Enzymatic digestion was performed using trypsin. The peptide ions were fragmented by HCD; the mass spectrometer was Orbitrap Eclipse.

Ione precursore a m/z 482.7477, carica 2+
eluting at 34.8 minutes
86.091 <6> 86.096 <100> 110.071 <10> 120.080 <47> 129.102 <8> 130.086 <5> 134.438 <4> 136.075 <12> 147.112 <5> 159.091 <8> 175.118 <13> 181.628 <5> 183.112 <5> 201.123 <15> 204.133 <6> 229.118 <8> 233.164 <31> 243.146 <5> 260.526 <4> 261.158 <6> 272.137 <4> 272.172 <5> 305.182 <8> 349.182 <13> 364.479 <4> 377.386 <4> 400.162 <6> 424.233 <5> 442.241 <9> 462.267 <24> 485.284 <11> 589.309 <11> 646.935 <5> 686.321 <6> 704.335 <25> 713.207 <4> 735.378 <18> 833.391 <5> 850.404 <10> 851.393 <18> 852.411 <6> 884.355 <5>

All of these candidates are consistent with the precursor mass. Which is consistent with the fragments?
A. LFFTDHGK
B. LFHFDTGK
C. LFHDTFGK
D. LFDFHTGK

(D)

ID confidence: 0.99
Peak labels: 86.10 imm. L/I, 110.07 imm. H, 120.08 imm. F, 129.10 y1-18, 130.09 y1-17, 147.11 y1, 204.13 y2, 233.16 a2, 243.15 b2-18, 261.16 b2, 305.18 y3, 400.16 internal-DFH, 424.23 y4-18, 442.24 y4, 589.31 y5, 686.32 y6-18, 704.34 y6, 833.39 y7-18, 851.39 y7